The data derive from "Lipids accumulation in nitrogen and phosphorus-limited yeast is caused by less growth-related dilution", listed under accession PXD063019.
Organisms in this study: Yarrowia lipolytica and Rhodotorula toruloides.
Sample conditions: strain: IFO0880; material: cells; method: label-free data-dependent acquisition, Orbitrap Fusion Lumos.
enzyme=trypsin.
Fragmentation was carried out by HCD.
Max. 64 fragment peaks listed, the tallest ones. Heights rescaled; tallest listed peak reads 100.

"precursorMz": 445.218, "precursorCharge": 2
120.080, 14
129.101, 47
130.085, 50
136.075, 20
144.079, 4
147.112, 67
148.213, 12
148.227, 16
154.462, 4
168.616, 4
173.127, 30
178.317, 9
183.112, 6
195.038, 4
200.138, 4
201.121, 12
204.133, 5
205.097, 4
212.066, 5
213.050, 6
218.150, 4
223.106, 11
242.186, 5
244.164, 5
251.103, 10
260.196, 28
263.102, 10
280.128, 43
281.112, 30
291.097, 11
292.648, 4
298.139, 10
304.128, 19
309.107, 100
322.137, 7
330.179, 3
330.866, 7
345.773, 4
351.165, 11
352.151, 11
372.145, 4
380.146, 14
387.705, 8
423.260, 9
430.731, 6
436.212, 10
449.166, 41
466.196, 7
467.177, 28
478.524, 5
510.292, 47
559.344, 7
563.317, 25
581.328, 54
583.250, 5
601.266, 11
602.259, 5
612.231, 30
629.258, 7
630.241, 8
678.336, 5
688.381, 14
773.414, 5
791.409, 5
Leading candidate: ESYSYLK (probable, 85%)
PTMs: none | Specificity: one end was not made by the enzyme | Residues whose order the peaks leave open: E1-Y3
Fragment annotation:
m/z 129.101: y1-H2O
m/z 130.085: y1-NH3
m/z 136.075: imm(Y)
m/z 147.112: y1
m/z 242.186: y2-H2O
m/z 260.196: y2
m/z 352.151: a3
m/z 380.146: b3
m/z 423.260: y3
m/z 436.212: prec-H2O 2+
m/z 449.166: b4-H2O
m/z 467.177: b4
m/z 510.292: y4
m/z 612.231: b5-H2O
m/z 630.241: b5